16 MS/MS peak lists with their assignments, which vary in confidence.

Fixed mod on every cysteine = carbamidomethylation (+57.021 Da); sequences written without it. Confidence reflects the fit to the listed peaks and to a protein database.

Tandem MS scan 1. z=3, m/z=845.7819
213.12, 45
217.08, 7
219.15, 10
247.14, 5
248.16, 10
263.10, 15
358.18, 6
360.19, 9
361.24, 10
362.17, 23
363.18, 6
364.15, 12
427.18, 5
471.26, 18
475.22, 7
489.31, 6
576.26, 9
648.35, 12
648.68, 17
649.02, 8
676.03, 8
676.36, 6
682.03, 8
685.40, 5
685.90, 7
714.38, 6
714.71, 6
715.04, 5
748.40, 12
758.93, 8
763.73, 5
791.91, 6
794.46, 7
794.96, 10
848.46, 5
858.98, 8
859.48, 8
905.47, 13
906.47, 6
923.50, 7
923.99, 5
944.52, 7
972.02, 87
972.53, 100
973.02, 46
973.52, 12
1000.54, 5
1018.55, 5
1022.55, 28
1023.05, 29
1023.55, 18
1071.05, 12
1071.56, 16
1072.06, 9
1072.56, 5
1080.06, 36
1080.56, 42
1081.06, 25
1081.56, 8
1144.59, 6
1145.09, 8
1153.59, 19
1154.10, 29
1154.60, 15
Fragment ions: -
Sequence: unknown

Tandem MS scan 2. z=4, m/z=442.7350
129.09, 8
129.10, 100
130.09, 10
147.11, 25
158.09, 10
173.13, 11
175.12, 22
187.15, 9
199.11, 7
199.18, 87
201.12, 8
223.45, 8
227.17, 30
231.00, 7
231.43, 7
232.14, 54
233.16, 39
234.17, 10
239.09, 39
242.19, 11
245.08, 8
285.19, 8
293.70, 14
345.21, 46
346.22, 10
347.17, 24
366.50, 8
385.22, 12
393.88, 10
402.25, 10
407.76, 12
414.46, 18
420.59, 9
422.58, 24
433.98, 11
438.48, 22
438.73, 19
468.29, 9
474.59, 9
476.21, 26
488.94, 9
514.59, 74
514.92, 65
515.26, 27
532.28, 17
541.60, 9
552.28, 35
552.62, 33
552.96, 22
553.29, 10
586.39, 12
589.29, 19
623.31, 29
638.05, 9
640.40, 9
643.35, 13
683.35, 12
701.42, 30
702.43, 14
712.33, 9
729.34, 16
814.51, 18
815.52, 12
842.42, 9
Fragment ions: -
Sequence: no reliable match

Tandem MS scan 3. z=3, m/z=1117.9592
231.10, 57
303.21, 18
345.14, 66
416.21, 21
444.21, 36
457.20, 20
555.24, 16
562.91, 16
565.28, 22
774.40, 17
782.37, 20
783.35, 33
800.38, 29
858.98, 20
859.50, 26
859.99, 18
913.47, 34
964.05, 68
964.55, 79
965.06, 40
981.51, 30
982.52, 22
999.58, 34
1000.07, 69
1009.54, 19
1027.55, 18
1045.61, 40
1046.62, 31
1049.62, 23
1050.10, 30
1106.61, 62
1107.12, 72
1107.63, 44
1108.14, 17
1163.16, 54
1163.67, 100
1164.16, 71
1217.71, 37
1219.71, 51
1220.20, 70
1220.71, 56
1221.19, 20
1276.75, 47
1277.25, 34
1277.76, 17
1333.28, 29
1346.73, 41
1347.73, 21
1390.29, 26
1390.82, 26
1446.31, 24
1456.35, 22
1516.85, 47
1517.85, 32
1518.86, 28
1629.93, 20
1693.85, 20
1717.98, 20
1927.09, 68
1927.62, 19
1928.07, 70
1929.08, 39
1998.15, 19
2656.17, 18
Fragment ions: -
Sequence: no reliable match

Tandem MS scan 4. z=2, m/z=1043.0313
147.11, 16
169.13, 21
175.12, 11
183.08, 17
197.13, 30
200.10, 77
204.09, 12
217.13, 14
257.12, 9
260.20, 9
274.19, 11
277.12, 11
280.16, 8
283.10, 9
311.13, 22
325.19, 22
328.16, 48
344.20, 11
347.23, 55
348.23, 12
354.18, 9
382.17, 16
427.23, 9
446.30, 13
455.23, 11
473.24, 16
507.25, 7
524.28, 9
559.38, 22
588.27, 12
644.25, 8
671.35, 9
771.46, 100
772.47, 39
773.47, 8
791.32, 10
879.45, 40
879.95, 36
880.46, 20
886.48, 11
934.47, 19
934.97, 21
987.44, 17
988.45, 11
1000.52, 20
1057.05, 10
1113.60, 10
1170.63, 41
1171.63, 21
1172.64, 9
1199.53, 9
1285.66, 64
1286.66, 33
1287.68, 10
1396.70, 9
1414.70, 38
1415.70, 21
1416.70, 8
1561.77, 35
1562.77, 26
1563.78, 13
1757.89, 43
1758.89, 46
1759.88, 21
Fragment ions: -
Sequence: no confident match

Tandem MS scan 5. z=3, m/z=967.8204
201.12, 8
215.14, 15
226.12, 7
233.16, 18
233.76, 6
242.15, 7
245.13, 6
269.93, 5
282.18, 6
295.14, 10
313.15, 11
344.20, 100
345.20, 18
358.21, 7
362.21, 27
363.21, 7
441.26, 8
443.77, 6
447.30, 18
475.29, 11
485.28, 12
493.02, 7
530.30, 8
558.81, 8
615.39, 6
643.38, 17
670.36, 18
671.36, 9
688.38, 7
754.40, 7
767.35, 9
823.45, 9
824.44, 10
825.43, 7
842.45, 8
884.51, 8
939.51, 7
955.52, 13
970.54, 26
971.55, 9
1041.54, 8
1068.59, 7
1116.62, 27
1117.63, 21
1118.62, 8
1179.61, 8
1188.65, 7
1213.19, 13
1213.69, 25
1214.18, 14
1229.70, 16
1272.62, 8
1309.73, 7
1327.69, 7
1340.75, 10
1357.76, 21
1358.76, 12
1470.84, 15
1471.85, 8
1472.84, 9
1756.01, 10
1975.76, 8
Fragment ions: -
Sequence: no reliable match

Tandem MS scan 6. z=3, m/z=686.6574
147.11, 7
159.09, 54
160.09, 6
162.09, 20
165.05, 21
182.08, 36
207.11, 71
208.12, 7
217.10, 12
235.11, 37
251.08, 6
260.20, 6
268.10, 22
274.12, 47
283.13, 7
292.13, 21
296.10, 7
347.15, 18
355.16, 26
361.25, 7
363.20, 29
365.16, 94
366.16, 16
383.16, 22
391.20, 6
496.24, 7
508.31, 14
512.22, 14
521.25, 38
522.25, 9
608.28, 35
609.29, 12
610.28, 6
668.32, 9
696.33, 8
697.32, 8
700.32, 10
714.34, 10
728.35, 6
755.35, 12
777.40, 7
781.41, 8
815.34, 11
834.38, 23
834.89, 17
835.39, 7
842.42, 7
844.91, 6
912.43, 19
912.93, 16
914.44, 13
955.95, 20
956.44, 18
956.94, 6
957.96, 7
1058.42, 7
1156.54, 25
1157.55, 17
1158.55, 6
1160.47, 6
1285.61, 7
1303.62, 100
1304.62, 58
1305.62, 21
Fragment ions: -
Sequence: unidentified

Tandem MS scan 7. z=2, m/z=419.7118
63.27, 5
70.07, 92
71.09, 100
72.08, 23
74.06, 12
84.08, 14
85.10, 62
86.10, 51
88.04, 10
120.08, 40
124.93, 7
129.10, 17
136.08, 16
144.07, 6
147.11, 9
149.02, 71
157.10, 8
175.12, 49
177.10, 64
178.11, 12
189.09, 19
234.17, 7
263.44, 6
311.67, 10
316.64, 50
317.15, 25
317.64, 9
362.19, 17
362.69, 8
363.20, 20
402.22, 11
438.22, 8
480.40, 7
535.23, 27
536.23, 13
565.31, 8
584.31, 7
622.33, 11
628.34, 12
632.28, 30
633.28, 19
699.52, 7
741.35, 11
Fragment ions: -
Sequence: unidentified

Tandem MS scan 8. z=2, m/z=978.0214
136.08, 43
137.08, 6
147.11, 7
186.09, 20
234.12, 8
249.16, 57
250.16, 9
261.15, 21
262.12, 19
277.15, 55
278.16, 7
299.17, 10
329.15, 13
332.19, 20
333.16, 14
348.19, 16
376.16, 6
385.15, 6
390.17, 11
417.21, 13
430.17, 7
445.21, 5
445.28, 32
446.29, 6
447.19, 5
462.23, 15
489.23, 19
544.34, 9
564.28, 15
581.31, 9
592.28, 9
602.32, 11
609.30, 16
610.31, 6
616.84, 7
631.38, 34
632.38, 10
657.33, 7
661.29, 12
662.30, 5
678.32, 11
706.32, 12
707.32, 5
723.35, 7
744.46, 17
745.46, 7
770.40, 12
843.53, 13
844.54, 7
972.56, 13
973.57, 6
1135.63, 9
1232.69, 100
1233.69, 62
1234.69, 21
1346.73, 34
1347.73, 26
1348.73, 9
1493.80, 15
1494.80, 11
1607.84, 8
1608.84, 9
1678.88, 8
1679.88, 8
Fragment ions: -
Sequence: no confident match

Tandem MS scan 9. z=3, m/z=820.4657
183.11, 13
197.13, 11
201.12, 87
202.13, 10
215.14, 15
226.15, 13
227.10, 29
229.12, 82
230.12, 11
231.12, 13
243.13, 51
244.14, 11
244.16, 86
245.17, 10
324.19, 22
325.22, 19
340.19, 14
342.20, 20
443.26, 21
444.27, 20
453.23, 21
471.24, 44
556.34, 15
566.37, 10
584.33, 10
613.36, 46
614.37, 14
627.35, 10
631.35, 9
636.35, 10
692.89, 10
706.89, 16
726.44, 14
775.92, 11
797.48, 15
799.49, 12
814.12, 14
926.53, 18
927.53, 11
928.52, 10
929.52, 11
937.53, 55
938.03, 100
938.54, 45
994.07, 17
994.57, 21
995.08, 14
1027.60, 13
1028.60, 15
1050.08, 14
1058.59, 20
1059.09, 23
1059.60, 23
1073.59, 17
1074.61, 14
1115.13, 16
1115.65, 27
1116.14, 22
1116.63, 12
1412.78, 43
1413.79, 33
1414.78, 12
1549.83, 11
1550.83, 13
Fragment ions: -
Sequence: no reliable match

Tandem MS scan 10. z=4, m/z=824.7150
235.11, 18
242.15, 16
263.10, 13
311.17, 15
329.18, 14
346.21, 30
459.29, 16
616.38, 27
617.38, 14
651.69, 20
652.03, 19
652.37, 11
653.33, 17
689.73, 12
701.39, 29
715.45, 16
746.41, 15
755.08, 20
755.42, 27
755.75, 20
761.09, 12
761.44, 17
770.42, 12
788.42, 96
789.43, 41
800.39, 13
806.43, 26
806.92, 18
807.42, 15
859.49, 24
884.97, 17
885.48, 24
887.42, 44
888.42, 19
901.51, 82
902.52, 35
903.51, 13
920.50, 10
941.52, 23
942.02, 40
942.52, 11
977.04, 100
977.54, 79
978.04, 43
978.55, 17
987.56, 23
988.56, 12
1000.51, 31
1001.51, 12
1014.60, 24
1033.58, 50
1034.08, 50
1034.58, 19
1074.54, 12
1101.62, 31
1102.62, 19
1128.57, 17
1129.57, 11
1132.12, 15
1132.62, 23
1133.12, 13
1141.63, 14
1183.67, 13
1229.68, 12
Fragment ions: -
Sequence: no confident match

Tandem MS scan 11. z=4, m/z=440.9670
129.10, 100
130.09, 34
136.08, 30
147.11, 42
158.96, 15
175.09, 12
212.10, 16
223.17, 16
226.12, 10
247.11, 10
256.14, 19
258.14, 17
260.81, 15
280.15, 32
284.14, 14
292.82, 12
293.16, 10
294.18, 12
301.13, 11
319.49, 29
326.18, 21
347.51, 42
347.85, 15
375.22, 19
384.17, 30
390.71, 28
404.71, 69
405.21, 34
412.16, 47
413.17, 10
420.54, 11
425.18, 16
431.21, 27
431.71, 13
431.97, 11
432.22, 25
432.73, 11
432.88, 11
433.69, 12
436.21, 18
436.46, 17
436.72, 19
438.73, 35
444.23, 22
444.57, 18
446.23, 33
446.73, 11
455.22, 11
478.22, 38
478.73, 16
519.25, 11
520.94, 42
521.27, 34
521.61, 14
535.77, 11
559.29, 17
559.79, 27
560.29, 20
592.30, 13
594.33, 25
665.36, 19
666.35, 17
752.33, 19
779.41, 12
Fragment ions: -
Sequence: unknown

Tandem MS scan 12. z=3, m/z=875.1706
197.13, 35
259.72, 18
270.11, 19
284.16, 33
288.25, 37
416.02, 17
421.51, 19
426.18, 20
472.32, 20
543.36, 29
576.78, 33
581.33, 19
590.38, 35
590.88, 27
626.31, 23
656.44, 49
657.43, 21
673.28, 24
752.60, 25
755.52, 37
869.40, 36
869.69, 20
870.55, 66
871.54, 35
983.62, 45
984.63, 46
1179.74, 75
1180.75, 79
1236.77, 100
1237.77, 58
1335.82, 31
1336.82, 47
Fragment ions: -
Sequence: not identified

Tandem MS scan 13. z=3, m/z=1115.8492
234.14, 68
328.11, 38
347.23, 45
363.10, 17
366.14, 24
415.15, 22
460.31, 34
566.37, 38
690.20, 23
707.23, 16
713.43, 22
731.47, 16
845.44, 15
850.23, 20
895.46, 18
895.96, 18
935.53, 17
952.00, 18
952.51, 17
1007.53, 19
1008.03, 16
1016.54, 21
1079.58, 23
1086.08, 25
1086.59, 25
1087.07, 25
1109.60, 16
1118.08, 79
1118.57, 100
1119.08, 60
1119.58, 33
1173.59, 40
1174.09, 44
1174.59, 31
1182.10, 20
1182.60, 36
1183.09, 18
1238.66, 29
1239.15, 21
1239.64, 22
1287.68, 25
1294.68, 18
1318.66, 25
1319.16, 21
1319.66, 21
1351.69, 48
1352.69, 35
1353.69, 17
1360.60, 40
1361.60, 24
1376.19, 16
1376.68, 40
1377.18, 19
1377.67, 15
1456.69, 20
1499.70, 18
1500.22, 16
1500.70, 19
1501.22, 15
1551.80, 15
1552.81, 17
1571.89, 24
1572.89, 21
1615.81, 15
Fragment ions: -
Sequence: none found

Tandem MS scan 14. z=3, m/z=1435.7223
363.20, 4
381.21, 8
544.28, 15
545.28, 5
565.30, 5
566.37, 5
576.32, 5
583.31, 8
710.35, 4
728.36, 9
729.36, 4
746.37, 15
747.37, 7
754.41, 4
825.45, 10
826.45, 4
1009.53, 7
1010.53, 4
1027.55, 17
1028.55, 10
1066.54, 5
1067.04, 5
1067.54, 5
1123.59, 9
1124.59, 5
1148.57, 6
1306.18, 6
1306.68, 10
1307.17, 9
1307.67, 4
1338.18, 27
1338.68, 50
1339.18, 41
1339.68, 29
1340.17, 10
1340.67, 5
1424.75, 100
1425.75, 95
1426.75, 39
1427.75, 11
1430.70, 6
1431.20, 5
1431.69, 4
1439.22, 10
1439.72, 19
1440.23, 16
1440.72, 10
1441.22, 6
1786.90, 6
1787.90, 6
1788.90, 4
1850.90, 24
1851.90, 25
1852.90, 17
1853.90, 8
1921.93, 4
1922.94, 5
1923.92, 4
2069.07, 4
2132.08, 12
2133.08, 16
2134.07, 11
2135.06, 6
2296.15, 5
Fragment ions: -
Sequence: unknown

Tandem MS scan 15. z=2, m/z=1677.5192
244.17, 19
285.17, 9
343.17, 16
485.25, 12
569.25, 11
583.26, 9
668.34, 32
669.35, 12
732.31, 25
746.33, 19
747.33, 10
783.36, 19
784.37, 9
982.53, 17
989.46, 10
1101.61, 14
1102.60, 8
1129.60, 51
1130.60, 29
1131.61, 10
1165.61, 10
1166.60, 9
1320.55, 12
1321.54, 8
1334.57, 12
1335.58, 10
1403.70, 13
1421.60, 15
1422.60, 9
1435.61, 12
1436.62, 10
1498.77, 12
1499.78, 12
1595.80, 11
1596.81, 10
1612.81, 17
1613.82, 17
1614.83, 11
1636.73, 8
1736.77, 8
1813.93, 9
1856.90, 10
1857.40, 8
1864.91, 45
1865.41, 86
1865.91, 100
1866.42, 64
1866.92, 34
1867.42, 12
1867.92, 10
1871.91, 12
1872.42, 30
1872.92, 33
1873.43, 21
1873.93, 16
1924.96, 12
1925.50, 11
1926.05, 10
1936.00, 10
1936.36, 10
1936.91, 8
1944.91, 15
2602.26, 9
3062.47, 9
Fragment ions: -
Sequence: none found

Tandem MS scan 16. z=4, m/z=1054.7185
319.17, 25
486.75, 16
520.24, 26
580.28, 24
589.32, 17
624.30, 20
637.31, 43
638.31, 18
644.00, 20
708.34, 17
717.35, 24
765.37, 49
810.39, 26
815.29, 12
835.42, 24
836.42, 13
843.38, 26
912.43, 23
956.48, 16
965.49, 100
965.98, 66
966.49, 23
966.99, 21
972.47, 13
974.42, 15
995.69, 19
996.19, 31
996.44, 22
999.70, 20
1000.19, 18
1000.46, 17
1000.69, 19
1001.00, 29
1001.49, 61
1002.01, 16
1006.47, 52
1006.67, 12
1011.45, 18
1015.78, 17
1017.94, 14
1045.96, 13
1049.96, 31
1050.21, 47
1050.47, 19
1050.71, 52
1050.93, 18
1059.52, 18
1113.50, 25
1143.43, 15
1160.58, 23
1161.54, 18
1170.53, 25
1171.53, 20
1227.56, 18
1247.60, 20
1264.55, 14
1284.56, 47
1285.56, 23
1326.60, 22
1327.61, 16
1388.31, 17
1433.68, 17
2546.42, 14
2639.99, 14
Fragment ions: -
Sequence: no peptide assigned

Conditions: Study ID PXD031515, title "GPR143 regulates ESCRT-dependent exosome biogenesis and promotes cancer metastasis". The sample was obtained from Homo sapiens. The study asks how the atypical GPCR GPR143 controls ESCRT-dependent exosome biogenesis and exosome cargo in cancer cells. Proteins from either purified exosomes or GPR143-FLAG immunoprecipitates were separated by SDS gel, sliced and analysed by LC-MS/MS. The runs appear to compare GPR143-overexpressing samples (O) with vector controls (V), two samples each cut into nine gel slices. Acquisition instrument: Q Exactive. Expect fragment mass errors of up to 0.5 m/z.